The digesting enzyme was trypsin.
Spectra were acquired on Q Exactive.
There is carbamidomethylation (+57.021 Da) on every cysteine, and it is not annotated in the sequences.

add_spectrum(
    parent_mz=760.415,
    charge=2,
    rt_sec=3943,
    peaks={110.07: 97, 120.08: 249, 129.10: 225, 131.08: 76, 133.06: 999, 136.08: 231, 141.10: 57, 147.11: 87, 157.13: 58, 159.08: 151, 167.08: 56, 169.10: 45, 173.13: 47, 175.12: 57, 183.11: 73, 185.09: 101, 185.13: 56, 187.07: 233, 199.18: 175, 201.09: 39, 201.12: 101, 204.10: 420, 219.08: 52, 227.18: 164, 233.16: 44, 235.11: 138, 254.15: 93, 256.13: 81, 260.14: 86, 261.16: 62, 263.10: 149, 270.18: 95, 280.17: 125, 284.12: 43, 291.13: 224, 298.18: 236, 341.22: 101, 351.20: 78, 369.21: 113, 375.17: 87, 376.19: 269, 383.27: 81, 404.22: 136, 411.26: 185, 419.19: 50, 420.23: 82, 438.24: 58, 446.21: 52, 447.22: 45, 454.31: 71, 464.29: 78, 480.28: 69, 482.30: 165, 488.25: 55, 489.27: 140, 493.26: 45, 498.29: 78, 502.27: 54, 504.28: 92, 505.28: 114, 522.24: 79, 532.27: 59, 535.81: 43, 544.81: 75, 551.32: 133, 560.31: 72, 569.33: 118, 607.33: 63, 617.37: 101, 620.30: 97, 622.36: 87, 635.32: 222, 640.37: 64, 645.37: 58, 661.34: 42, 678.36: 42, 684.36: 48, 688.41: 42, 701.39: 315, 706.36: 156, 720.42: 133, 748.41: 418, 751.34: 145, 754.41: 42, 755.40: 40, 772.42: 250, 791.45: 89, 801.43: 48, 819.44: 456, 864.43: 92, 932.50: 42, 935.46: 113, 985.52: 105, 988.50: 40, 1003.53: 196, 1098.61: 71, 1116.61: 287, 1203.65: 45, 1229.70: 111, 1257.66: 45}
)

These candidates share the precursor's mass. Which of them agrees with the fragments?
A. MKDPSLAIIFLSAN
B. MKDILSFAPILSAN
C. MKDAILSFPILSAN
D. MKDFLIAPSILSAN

Result: D, MKDFLIAPSILSAN. Matched b and y ion counts: 8 for A, 11 for B, 11 for C and 16 for D.

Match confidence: 99%
Peaks accounted for:
ion	m/z
immonium F	120.08
SA-CO internal	131.08
y1	133.06
AP-CO internal	141.10
IA-CO internal	157.13
SA internal	159.08
PS-H2O internal	167.08
AP internal	169.10
SI-CO internal	173.13
SI-H2O internal	183.11
PS internal	185.09
IA internal	185.13
y2-NH3	187.07
LI-CO internal	199.18
SI internal	201.12
y2	204.10
LI internal	227.18
FL-CO internal	233.16
DF-CO internal	235.11
APS internal	256.13
b2	260.14
FL internal	261.16
DF internal	263.10
PSI-H2O internal	280.17
y3	291.13
PSI internal	298.18
IAPS internal	369.21
b3	375.17
DFL internal	376.19
y4	404.22
PSIL internal	411.26
DFLI internal	489.27
b9-H2O²⁺	493.26
PSILS internal	498.29
b9²⁺	502.27
KDFL internal	504.28
b4	522.24
PSILSA internal	569.33
a5	607.33
b5	635.32
y7-NH3	684.36
y7	701.39
a6	720.42
b6	748.41
y8-H2O	754.41
y8-NH3	755.40
y8	772.42
a7	791.45
b7-H2O	801.43
b7	819.44
b9-H2O	985.52
b9	1003.53
b10-H2O	1098.61
b10	1116.61
b11	1229.70